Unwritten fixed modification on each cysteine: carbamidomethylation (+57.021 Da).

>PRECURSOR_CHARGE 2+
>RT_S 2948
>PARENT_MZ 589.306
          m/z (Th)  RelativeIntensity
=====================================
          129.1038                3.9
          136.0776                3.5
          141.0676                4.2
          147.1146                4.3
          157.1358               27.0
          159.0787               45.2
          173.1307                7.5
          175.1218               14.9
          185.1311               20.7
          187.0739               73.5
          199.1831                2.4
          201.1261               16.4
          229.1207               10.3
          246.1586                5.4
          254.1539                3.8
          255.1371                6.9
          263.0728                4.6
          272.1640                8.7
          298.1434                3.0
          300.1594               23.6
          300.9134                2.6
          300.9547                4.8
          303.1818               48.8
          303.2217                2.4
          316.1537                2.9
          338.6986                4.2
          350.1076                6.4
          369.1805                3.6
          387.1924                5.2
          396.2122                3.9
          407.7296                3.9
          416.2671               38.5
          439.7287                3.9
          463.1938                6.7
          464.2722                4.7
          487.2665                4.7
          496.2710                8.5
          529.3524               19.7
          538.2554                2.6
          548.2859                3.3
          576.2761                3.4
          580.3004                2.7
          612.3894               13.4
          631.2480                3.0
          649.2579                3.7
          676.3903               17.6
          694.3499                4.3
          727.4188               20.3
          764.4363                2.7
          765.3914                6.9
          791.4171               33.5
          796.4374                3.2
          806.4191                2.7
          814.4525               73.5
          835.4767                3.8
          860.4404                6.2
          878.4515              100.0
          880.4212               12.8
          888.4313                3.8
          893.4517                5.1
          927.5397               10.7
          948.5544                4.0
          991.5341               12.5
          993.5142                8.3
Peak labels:
| m/z | ion |
|---|---|
| 175.1218 | y1 +R |
| 246.1586 | y2 +A |
| 303.1818 | y3 +G |
| 416.2671 | y4 +L |
| 529.3524 | y5 +I |
| 676.3903 | y6 +M[Oxidation] |
| 338.6986 | y6²⁺ |
| 791.4171 | y7 +D |
| 396.2122 | y7²⁺ |
| 878.4515 | y8 +S |
| 439.7287 | y8²⁺ |
| 991.5341 | y9 +L |
| 496.2710 | y9²⁺ |
| 187.0739 | b2 +DA |
| 300.1594 | b3 +L |
| 387.1924 | b4 +S |
| 649.2579 | b6 +DM[Oxidation] |
| 612.3894 | y6-CH4SO |
| 727.4188 | y7-CH4SO |
| 814.4525 | y8-CH4SO |
| 860.4404 | y8-H2O |
| 407.7296 | y8-CH4SO²⁺ |
| 927.5397 | y9-CH4SO |
| 464.2722 | y9-CH4SO²⁺ |
| 487.2665 | y9-H2O²⁺ |
| 369.1805 | b4-H2O |
| 631.2480 | b6-H2O |
| 159.0787 | a2 |
| 272.1640 | a3 |
| 580.3004 | precursor-H2O²⁺ |
| 173.1307 | int(LS-CO) |
| 201.1261 | int(LS) |
| 263.0728 | int(DM[Oxidation]) |
| 298.1434 | int(LSD-H2O) |
| 316.1537 | int(LSD) |
| 350.1076 | int(SDM[Oxidation]) |
| 463.1938 | int(LSDM[Oxidation]) |
Possible peptides: {"DALSDM[Oxidation]ILGAR": 0.99}
Observed mass: 1176.597 Da
Probable second peptide in the scan: ALIDAGVEFDK, charge 2, m/z 589.31; its peaks: y1 147.1146, b2 185.1311, y4 538.2554, y6 694.3499, y7 765.3914, y8 880.4212

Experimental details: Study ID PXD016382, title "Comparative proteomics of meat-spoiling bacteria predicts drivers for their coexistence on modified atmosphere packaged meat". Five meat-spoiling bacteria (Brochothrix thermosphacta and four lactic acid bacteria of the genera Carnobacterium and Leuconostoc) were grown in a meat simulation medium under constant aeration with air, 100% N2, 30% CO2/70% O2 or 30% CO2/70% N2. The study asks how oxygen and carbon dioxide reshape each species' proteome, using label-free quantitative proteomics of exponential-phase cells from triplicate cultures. Sample details: material: bacterial cells; medium: meat simulation medium; time: exponential growth phase. Proteolysis was carried out with trypsin. MS2 spectra: HCD, acquired on Q Exactive HF-X.